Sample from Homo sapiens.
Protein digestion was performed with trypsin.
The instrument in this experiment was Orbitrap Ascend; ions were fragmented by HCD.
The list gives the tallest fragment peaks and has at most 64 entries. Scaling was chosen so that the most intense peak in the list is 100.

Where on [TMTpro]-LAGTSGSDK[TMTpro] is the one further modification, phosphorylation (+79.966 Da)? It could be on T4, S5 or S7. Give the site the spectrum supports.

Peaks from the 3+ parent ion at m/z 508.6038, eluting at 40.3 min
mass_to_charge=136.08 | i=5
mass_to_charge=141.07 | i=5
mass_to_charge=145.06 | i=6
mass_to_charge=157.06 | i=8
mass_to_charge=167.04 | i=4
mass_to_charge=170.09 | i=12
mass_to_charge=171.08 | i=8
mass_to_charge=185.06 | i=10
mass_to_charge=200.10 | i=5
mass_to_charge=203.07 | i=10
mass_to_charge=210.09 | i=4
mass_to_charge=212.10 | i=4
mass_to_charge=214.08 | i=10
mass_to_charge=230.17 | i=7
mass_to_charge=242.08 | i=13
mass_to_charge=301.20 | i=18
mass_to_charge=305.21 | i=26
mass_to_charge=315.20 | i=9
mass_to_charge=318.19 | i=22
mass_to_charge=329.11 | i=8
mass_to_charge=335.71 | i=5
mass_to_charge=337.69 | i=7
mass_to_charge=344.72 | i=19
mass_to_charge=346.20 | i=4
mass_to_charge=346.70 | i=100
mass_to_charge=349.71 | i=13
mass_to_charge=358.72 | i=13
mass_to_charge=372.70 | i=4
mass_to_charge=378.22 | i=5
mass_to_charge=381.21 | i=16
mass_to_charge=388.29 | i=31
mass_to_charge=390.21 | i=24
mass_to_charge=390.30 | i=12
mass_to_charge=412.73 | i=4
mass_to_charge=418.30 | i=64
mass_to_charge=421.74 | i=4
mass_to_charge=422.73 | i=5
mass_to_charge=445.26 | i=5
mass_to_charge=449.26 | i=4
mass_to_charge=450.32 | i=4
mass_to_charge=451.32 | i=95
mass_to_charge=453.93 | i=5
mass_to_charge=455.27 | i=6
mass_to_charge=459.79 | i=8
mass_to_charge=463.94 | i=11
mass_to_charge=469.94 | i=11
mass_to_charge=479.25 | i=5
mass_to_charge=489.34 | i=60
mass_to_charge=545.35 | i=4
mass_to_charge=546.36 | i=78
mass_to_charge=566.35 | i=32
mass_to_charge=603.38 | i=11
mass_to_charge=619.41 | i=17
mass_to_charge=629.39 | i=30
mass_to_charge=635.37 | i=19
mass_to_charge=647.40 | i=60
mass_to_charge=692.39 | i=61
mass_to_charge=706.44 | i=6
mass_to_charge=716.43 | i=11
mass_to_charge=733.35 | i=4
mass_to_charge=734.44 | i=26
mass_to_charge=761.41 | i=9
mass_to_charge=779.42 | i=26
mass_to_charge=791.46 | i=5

It is S7, and not S5, that fits y3 at 733.35, b5 at 734.44 and b6 at 791.46. Ion(s) b4 at 647.40, b5 at 734.44 and b6 at 791.46: match for S7, no match for T4. Modification site S7, peptide [TMTpro]-LAGTSGS[Phospho]DK[TMTpro].

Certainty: secure, 99%
Fragment matches: {"145.06": "int. SG", "305.21": "tag ion", "318.19": "y3-H3PO4++", "346.70": "y4-H3PO4++", "390.21": "y5-H3PO4++", "390.30": "a1", "418.30": "b1", "451.32": "y1", "489.34": "b2", "546.36": "b3", "566.35": "y2", "619.41": "a4", "629.39": "b4-H2O", "635.37": "y3-H3PO4", "647.40": "b4", "692.39": "y4-H3PO4", "706.44": "a5", "716.43": "b5-H2O", "733.35": "y3", "734.44": "b5", "779.42": "y5-H3PO4", "791.46": "b6"}